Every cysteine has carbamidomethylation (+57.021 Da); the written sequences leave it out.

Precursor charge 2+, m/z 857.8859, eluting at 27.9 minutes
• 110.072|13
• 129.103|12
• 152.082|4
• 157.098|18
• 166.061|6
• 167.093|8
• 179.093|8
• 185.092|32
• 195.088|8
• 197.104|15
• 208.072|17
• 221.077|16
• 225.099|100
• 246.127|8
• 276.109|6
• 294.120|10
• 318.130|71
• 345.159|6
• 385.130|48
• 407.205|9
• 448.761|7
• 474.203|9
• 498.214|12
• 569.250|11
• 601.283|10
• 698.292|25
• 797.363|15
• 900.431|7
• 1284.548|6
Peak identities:
221.08: y2 +SD
318.13: y3 +P
225.10: b2 +SH
385.13: b3 +C
498.21: b4 +I
569.25: b5 +A
698.29: b6 +E
797.36: b7 +V
1284.55: b11
197.10: a2
157.10: int. PS-CO
185.09: int. PS
345.16: int. CIA
474.20: int. CIAE
110.07: immonium H
Plausible peptides:
#1 SHCIAEVKEDDLPSD (high, 99%)
Modifications: only the fixed ones; Explained intensity: 77%; Bond coverage: 9 of 14; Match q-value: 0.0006; Taxon: Equus caballus; Measured neutral mass: 1713.757 Da; Cleavage: one end was not made by the enzyme; Order not fixed by the main ion series: S1-H2, K8-D11, S14-D15

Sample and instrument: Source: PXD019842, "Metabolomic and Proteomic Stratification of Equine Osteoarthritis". The sample analysed here came from Equus caballus. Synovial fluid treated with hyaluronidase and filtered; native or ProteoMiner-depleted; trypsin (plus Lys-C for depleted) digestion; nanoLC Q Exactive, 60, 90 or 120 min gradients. Sample conditions: material: synovial fluid; extract: native (no depletion). The enzyme used for digestion was trypsin. Acquisition was done on Q Exactive.